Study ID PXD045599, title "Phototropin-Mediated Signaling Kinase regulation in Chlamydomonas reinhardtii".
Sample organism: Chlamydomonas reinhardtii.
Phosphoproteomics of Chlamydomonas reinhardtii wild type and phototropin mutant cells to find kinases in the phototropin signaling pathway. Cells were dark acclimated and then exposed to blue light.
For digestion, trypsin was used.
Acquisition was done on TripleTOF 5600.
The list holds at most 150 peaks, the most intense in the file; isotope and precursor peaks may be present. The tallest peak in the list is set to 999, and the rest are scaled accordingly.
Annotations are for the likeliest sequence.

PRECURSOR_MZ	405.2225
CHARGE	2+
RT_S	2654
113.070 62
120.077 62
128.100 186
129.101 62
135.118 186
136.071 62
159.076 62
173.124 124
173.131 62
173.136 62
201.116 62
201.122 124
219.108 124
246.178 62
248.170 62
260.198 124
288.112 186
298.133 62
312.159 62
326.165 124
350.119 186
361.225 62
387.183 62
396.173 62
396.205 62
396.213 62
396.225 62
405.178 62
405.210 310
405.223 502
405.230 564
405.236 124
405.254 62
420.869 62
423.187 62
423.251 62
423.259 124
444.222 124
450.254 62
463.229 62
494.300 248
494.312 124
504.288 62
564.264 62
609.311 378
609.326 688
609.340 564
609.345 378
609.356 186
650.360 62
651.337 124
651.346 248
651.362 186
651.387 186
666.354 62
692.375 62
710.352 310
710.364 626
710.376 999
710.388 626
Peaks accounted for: {"260.198": "y2 +LK", "423.259": "y3 +Y", "494.300": "y4 +A", "609.326": "y5 +D", "710.376": "y6 +T", "201.122": "b2 +VT", "387.183": "b4 +DA", "129.101": "y1-H2O", "405.254": "y3-H2O", "173.131": "a2", "396.213": "parent-H2O++", "405.223": "parent++"}
Call: VTDAYLK
Match probability: 99%
Modifications: none | Elemental formula: C37H60N8O12 | Intensity explained: 29% | Backbone bonds with an ion: 5 of 6 | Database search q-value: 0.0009 | Order not shown by the fragments: L6-K7